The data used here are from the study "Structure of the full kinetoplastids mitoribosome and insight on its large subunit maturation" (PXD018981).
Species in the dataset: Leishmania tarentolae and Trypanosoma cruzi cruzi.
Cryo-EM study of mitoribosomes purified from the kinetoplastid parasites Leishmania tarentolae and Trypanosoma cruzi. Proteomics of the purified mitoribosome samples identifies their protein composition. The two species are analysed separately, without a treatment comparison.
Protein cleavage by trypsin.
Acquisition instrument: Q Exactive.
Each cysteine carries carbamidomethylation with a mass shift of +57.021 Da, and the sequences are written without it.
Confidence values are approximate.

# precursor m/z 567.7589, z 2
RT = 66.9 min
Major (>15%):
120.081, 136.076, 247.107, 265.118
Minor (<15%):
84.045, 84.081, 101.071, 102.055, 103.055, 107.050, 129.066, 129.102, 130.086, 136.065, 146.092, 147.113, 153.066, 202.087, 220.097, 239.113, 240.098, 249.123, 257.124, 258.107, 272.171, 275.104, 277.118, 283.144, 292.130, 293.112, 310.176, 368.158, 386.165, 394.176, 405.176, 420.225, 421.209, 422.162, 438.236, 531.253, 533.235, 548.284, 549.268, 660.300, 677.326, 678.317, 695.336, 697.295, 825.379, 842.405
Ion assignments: 147.11 [y1 +K], 310.18 [y2 +Y], 438.24 [y3 +Q], 695.34 [y5 +EQ], 842.41 [y6 +F], 293.11 [b2 +EY], 129.10 [y1-18], 130.09 [y1-17], 420.23 [y3-18], 421.21 [y3-17], 548.28 [y4-18], 549.27 [y4-17], 677.33 [y5-18], 825.38 [y6-17], 275.10 [b2-18], 102.06 [a1], 265.12 [a2], 240.10 [int. EQ-18], 249.12 [int. FE-28], 257.12 [int. QQ], 258.11 [int. EQ], 277.12 [int. FE], 292.13 [int. QY], 368.16 [int. EQQ-18], 386.17 [int. EQQ], 405.18 [int. FEQ], 533.24 [int. FEQQ], 84.05 [E-18 immonium], 84.08 [K-17 immonium], 101.07 [Q immonium], 120.08 [F immonium], 136.08 [Y immonium]
Proposed peptide: EYFEQQYK (prob. 99%)
Modified residues: none
Molecular formula: C53H71N11O17
Cleavages seen: 5 of 7
Organism: Leishmania tarentolae
Order not shown by the fragments: E1-Y2, E4-Q5